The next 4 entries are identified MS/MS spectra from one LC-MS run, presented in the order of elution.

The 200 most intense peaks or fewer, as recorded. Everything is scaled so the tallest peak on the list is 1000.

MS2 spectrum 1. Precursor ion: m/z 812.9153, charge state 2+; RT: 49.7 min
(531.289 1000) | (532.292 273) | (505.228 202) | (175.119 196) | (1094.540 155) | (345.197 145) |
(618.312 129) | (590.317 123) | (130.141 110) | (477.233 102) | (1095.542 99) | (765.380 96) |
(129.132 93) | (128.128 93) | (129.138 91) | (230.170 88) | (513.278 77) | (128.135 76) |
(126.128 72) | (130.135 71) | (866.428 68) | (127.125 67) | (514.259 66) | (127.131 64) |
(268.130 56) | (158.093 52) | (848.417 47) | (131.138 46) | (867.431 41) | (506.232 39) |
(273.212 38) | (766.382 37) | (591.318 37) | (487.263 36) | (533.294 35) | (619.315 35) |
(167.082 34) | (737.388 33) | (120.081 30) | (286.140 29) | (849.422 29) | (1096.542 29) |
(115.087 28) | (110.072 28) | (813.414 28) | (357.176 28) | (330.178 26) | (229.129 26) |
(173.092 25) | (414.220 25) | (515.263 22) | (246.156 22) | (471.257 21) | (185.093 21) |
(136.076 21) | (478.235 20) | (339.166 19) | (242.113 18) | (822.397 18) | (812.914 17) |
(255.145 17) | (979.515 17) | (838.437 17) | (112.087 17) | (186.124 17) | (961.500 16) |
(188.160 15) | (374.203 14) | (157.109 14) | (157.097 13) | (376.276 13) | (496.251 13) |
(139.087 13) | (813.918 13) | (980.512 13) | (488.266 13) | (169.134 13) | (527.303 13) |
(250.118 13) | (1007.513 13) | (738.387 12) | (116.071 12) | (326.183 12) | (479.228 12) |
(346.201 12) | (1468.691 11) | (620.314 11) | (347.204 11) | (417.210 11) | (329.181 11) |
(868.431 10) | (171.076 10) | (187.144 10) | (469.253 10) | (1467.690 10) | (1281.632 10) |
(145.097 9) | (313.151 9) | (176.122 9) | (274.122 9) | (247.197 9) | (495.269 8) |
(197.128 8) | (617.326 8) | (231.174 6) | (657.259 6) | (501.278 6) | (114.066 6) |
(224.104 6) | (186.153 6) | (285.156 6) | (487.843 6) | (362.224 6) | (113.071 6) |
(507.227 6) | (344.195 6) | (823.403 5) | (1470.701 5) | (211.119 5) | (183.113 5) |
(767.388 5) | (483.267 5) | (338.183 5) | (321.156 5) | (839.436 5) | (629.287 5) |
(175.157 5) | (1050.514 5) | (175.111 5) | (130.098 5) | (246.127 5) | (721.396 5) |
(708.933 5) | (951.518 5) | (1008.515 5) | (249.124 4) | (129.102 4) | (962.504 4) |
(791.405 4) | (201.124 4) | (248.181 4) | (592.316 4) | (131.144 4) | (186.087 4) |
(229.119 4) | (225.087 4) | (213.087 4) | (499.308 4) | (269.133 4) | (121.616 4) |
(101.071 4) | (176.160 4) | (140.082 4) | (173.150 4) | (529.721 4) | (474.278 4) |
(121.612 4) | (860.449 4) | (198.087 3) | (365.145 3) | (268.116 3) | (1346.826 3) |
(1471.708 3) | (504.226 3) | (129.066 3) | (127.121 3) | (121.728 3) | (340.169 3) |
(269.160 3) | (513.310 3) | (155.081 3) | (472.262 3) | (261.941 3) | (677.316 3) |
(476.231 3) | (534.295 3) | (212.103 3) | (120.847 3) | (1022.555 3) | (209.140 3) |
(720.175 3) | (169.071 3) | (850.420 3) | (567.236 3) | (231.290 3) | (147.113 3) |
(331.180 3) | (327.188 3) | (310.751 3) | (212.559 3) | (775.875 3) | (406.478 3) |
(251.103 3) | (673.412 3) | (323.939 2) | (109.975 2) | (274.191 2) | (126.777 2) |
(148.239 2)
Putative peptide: [TMT6plex]-DC[Carbamidomethyl]IFTIDPSTAR
Posterior probability: 99%
Alternative assignments: none in contention
Calculated monoisotopic mass: 1623.8129 Da
Share of listed intensity explained: 85%
From protein: DIS3-like exonuclease 2 (Dis3l2, Q8CI75)
Position in protein: 375-386
Labelled peaks: 112.09 imm. R-NH3; 120.08 imm. F; 126.13 tag reporter; 127.12 tag reporter; 127.13 tag reporter; 127.13 tag reporter; 128.13 tag reporter; 128.14 tag reporter; 129.13 tag reporter; 129.14 tag reporter; 130.14 tag reporter; 130.14 tag reporter; 131.14 tag reporter; 131.14 tag reporter; 145.10 internal TA-CO; 155.08 internal TA-H2O; 157.10 internal PS-CO; 157.11 y1-H2O; 158.09 y1-NH3; 167.08 internal PS-H2O; 173.09 internal TA; 175.12 y1; 176.12 y1 M+1; 185.09 internal PS; 201.12 internal ID-CO; 213.09 internal DP; 229.12 internal ID; 229.13 y2-NH3; 230.17 tag ion; 231.17 tag ion M+1; 246.13 internal C[Carbamidomethyl]I-CO; 246.16 y2; 249.12 internal FT; 268.13 internal PST-H2O; 269.13 internal PST-H2O M+1; 274.12 internal C[Carbamidomethyl]I; 286.14 internal PST; 330.18 y3-NH3; 331.18 y3-NH3 M+1; 345.20 b1; 346.20 b1 M+1; 357.18 internal PSTA; 417.21 y4-NH3; 477.23 a2; 478.24 a2 M+1; 505.23 b2; 506.23 b2 M+1; 513.28 y5-H2O; 514.26 y5-NH3; 515.26 y5-NH3 M+1; 531.29 y5; 532.29 y5 M+1; 533.29 y5 M+2; 534.30 y5 M+3; 590.32 a3; 591.32 a3 M+1; 618.31 b3; 619.32 b3 M+1; 620.31 b3 M+2; 629.29 y6-NH3; 737.39 a4; 738.39 a4 M+1; 765.38 b4; 766.38 b4 M+1; 767.39 b4 M+2; 812.91 p++; 813.41 p++ M+1; 813.92 p++ M+2; 838.44 a5; 839.44 a5 M+1; 848.42 b5-H2O; 849.42 b5-H2O M+1; 850.42 b5-H2O M+2; 860.45 y8; 866.43 b5; 867.43 b5 M+1; 868.43 b5 M+2; 951.52 a6; 961.50 b6-H2O; 962.50 b6-H2O M+1; 979.52 b6; 980.51 b6 M+1; 1007.51 y9; 1008.52 y9 M+1; 1094.54 b7; 1095.54 b7 M+1; 1096.54 b7 M+2

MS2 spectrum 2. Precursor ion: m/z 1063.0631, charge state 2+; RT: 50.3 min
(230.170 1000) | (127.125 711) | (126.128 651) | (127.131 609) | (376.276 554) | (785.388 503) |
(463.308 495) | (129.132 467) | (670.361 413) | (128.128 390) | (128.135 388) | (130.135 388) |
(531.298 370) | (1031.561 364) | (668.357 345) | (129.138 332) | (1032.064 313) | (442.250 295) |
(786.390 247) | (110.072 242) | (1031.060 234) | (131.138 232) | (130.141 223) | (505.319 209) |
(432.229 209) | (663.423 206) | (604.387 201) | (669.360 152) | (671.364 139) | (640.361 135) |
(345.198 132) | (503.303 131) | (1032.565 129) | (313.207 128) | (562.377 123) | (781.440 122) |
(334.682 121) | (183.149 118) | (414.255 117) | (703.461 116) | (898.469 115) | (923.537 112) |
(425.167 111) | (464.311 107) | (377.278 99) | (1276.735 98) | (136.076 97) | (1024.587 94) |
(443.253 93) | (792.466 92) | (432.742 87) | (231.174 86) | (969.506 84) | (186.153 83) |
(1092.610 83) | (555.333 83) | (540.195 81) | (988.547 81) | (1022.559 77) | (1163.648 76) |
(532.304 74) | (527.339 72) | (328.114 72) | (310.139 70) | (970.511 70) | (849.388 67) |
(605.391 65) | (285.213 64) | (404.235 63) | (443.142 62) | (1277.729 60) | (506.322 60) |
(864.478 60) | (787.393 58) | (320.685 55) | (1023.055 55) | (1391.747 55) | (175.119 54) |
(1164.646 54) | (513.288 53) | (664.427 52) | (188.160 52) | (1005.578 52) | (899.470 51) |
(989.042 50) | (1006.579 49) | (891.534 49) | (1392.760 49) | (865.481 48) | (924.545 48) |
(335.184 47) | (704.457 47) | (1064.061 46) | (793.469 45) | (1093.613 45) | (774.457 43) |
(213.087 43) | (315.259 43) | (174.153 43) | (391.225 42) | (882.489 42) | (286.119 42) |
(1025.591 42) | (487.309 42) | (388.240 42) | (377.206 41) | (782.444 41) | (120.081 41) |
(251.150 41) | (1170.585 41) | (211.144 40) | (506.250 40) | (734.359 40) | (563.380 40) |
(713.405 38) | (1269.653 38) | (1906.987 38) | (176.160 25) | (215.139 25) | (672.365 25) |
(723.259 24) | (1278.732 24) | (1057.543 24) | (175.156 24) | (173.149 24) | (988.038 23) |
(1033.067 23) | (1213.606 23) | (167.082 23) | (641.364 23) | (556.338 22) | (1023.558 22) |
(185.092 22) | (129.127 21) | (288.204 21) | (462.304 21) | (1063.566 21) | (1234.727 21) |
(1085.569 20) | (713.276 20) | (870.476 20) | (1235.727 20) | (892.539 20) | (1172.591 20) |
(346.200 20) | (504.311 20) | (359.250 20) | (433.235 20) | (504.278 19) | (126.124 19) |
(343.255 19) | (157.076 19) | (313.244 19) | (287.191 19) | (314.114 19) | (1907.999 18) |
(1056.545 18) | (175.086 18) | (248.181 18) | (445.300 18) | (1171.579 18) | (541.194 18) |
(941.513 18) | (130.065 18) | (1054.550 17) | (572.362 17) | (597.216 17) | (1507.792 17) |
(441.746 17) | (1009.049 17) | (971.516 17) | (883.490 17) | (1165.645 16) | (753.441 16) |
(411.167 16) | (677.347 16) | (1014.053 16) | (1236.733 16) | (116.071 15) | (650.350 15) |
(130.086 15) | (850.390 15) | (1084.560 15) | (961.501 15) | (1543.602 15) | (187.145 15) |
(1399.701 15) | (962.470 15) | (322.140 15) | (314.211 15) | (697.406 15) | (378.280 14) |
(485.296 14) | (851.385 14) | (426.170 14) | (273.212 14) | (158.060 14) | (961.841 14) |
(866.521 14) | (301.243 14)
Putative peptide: [TMT6plex]-M[Oxidation]EIDDLASNVETVSK[TMT6plex]
Posterior probability: 99%
Alternative assignments: none in contention
Calculated monoisotopic mass: 2124.1026 Da
Share of listed intensity explained: 64%
From protein: Myosin-2 (Myh2, G3UW82)
Position in protein: 1233-1247
Labelled peaks: 126.12 tag reporter; 126.13 tag reporter; 127.13 tag reporter; 127.13 tag reporter; 128.13 tag reporter; 128.14 tag reporter; 129.13 tag reporter; 129.13 tag reporter; 129.14 tag reporter; 130.14 tag reporter; 130.14 tag reporter; 131.14 tag reporter; 230.17 tag ion; 231.17 tag ion M+1; 359.25 y1-NH3; 376.28 y1; 377.21 b1; 377.28 y1 M+1; 378.28 y1 M+2; 442.25 b2-CH4SO; 443.25 b2-CH4SO M+1; 445.30 y2-H2O; 463.31 y2; 464.31 y2 M+1; 506.25 b2; 555.33 b3-CH4SO; 556.34 b3-CH4SO M+1; 562.38 y3; 563.38 y3 M+1; 663.42 y4; 664.43 y4 M+1; 670.36 b4-CH4SO; 671.36 b4-CH4SO M+1; 672.37 b4-CH4SO M+2; 734.36 b4; 774.46 y5-H2O; 785.39 b5-CH4SO; 786.39 b5-CH4SO M+1; 787.39 b5-CH4SO M+2; 792.47 y5; 793.47 y5 M+1; 849.39 b5; 850.39 b5 M+1; 891.53 y6; 892.54 y6 M+1; 898.47 b6-CH4SO; 899.47 b6-CH4SO M+1; 962.47 b6; 969.51 b7-CH4SO; 970.51 b7-CH4SO M+1; 971.52 b7-CH4SO M+2; 988.55 y7-NH3; 1005.58 y7; 1006.58 y7 M+1; 1031.06 p-CH4SO++; 1031.56 p-CH4SO++ M+1; 1032.06 p-CH4SO++ M+2; 1032.57 p-CH4SO++ M+3; 1054.55 p-NH3++; 1056.55 b8-CH4SO; 1057.54 b8-CH4SO M+1; 1092.61 y8; 1093.61 y8 M+1; 1163.65 y9; 1164.65 y9 M+1; 1165.65 y9 M+2; 1170.59 b9-CH4SO; 1171.58 b9-CH4SO M+1; 1172.59 b9-CH4SO M+2; 1269.65 b10-CH4SO; 1276.74 y10; 1277.73 y10 M+1; 1278.73 y10 M+2; 1391.75 y11; 1392.76 y11 M+1

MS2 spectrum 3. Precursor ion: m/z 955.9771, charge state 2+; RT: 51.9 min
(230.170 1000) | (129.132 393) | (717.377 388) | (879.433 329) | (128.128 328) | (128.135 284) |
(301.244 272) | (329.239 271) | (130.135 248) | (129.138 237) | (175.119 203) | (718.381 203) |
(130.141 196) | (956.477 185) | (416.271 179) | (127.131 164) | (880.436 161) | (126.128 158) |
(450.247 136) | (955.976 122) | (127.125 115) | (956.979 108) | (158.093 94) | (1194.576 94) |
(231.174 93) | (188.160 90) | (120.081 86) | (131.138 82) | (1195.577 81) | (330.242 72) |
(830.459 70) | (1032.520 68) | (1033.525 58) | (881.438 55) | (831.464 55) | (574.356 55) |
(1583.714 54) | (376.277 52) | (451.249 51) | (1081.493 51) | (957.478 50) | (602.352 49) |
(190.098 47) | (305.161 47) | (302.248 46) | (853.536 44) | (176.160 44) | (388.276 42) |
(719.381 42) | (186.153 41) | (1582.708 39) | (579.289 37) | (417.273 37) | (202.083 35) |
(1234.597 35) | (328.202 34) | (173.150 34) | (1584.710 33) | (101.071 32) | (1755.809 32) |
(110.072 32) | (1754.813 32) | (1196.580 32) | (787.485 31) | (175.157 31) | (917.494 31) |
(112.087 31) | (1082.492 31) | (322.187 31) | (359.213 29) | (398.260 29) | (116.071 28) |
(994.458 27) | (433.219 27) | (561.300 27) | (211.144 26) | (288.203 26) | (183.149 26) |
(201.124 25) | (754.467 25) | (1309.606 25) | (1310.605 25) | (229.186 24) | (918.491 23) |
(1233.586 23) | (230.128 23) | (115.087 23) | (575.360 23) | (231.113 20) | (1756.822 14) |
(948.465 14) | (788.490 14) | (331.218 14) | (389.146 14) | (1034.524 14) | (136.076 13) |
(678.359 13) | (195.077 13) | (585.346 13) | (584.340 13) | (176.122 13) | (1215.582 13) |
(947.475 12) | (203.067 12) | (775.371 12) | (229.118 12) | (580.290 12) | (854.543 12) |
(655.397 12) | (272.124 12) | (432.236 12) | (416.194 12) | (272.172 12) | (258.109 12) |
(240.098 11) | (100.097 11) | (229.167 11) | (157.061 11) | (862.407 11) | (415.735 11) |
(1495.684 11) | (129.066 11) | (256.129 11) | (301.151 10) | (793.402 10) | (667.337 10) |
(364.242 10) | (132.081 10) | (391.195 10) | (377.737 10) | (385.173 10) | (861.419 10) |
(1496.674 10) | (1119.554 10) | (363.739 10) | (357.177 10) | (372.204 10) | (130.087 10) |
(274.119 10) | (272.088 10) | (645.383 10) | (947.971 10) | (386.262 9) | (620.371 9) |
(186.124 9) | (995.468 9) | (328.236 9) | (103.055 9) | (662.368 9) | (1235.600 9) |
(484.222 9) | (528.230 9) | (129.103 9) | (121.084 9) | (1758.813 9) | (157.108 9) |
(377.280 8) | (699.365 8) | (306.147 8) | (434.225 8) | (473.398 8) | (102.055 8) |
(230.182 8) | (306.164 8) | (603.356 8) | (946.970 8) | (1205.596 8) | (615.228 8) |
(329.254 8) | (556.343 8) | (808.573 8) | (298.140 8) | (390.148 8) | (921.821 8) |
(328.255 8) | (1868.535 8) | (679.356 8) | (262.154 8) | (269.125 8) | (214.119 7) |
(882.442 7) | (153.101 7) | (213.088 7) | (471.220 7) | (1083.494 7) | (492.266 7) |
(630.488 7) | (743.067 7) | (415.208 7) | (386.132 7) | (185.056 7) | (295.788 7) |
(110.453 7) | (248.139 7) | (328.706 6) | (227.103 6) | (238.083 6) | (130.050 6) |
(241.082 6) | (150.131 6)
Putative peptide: [TMT6plex]-VSWDISDSNVEQFR
Posterior probability: 99%
Alternative assignments: none in contention
Calculated monoisotopic mass: 1909.9373 Da
Share of listed intensity explained: 85%
From protein: Collagen alpha-1(XIV) chain (Col14a1, Q80X19)
Position in protein: 754-767
Labelled peaks: 101.07 imm. Q; 102.06 imm. E; 112.09 imm. R-NH3; 120.08 imm. F; 121.08 imm. F M+1; 126.13 tag reporter; 127.13 tag reporter; 127.13 tag reporter; 128.13 tag reporter; 128.14 tag reporter; 129.13 tag reporter; 129.14 tag reporter; 130.14 tag reporter; 130.14 tag reporter; 131.14 tag reporter; 157.11 y1-H2O; 158.09 y1-NH3; 175.12 y1; 176.12 y1 M+1; 185.06 internal SD-H2O; 186.12 internal NV-CO; 201.12 internal IS; 202.08 internal SN; 203.07 internal SD; 214.12 internal NV; 229.12 internal DI; 230.17 tag ion; 231.17 tag ion M+1; 240.10 internal EQ-H2O; 258.11 internal EQ; 274.12 internal SW; 301.15 internal SNV; 301.24 a1; 302.25 a1 M+1; 305.16 y2-NH3; 306.16 y2-NH3 M+1; 322.19 y2; 329.24 b1; 330.24 b1 M+1; 357.18 internal VEQ; 388.28 a2; 389.15 internal SWD; 390.15 internal SWD M+1; 398.26 b2-H2O; 416.27 b2; 417.27 b2 M+1; 432.24 y3-H2O; 433.22 y3-NH3; 434.23 y3-NH3 M+1; 450.25 y3; 451.25 y3 M+1; 471.22 internal NVEQ; 574.36 a3; 575.36 a3 M+1; 579.29 y4; 580.29 y4 M+1; 584.34 b3-H2O; 602.35 b3; 603.36 b3 M+1; 678.36 y5; 679.36 y5 M+1; 699.37 b4-H2O; 717.38 b4; 718.38 b4 M+1; 719.38 b4 M+2; 775.37 y6-NH3; 830.46 b5; 831.46 b5 M+1; 861.42 y7-H2O; 862.41 y7-NH3; 879.43 y7; 880.44 y7 M+1; 881.44 y7 M+2; 882.44 y7 M+3; 917.49 b6; 918.49 b6 M+1; 946.97 p-H2O++; 947.48 p-H2O++ M+1; 947.97 p-H2O++ M+2; 948.47 p-H2O++ M+3; 955.98 p++; 956.48 p++ M+1; 956.98 p++ M+2; 957.48 p++ M+3; 994.46 y8; 995.47 y8 M+1; 1032.52 b7; 1033.53 b7 M+1; 1034.52 b7 M+2; 1081.49 y9; 1082.49 y9 M+1; 1083.49 y9 M+2; 1119.55 b8; 1194.58 y10; 1195.58 y10 M+1; 1196.58 y10 M+2; 1205.60 a9; 1215.58 b9-H2O; 1233.59 b9; 1234.60 b9 M+1; 1235.60 b9 M+2; 1309.61 y11; 1310.61 y11 M+1; 1495.68 y12; 1496.67 y12 M+1; 1582.71 y13; 1583.71 y13 M+1; 1584.71 y13 M+2

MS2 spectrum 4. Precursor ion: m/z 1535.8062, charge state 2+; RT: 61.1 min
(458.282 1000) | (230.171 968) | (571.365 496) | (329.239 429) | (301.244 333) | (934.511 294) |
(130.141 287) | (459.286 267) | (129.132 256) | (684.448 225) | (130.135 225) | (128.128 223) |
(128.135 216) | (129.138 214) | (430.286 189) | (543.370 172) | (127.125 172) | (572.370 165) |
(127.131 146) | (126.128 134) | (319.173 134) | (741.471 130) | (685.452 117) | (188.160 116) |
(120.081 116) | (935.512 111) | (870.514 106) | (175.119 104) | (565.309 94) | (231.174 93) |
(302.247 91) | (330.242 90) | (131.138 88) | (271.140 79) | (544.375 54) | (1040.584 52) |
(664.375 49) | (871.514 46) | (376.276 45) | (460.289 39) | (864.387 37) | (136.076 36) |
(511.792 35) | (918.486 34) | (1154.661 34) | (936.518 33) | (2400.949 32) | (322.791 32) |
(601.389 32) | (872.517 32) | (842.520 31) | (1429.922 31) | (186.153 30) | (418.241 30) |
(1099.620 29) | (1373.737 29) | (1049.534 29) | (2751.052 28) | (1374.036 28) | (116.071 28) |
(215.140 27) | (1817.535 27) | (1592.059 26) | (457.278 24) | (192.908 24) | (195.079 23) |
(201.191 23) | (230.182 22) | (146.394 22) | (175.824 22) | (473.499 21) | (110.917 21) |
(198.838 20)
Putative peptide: [TMT6plex]-VELLGETSIAEC[Carbamidomethyl]LTYLDNGVVFVGSR
Posterior probability: 99%
Alternative assignments: none in contention
Calculated monoisotopic mass: 3069.5895 Da
Share of listed intensity explained: 90%
From protein: DNA damage-binding protein 1 (Ddb1, Q3U1J4)
Position in protein: 302-327
Labelled peaks: 120.08 imm. F; 126.13 tag reporter; 127.13 tag reporter; 127.13 tag reporter; 128.13 tag reporter; 128.14 tag reporter; 129.13 tag reporter; 129.14 tag reporter; 130.14 tag reporter; 130.14 tag reporter; 131.14 tag reporter; 136.08 imm. Y; 175.12 y1; 215.14 internal LT; 230.17 tag ion; 231.17 tag ion M+1; 271.14 internal NGV; 301.24 a1; 302.25 a1 M+1; 319.17 y3; 329.24 b1; 330.24 b1 M+1; 418.24 y4; 430.29 a2; 458.28 b2; 459.29 b2 M+1; 460.29 b2 M+2; 543.37 a3; 544.38 a3 M+1; 565.31 y5; 571.37 b3; 572.37 b3 M+1; 664.38 y6; 684.45 b4; 685.45 b4 M+1; 741.47 b5; 842.52 a6; 870.51 b6; 871.51 b6 M+1; 872.52 b6 M+2; 934.51 y9; 935.51 y9 M+1; 936.52 y9 M+2; 1040.58 b8-H2O; 1049.53 y10

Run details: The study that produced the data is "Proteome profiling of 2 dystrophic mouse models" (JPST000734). Species: Mus musculus. Sample conditions: strain: C57BL/6 background; material: tibialis anterior muscle; health: mixed: healthy and Duchenne muscular dystrophy models; multiplexed genotypes: wild type, mdx, mdx52 (3 mice each); fraction: IEF fraction 14. The protease used was trypsin. Fragment spectra were generated by HCD and measured on Q Exactive.